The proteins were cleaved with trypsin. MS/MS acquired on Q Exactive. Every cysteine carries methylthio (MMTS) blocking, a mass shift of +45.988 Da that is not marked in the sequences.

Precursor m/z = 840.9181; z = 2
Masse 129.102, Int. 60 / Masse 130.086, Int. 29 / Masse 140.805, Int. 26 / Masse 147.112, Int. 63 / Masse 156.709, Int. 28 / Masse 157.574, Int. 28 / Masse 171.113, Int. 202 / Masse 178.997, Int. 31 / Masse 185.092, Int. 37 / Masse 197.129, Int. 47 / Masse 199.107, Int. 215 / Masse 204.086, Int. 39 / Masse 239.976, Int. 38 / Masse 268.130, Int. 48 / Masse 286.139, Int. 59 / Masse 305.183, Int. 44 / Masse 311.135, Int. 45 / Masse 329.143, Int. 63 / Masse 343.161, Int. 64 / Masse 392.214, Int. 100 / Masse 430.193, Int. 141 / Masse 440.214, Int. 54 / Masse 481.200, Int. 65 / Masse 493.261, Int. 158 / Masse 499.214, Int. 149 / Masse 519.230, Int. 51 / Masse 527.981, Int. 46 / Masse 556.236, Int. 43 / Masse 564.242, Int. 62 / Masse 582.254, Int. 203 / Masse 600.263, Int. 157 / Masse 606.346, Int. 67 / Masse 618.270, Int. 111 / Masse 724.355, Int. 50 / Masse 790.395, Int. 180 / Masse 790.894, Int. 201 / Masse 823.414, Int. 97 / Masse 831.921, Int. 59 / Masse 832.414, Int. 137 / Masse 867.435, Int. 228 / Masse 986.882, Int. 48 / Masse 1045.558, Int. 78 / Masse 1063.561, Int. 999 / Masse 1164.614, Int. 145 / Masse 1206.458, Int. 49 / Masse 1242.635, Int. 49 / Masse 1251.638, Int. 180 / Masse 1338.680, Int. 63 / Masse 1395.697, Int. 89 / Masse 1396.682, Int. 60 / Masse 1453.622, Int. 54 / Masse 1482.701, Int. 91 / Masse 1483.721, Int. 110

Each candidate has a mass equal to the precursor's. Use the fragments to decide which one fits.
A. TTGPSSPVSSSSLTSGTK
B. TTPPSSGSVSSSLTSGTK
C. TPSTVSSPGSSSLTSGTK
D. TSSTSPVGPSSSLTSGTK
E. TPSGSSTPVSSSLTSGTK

Candidate E: TPSGSSTPVSSSLTSGTK. Matched b and y ions: 7 for A, 7 for B, 11 for C, 7 for D and 17 for E.

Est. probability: 99%
Interpreted peaks:
  129.102 y1-H2O
  130.086 y1-NH3
  147.112 y1
  171.113 a2
  185.092 internal PS
  197.129 internal PV
  199.107 b2
  268.130 b3-H2O
  286.139 b3
  305.183 y3
  329.143 internal PSGS
  343.161 b4
  392.214 y4
  430.193 b5
  493.261 y5
  499.214 b6-H2O
  600.263 b7-H2O
  606.346 y6
  618.270 b7
  790.395 y17 2+
  790.894 y17 2+ iso1
  831.921 precursor-H2O 2+
  832.414 precursor-NH3 2+
  867.435 y9
  1045.558 y11-H2O
  1063.561 y11
  1164.614 y12
  1251.638 y13
  1338.680 y14
  1395.697 y15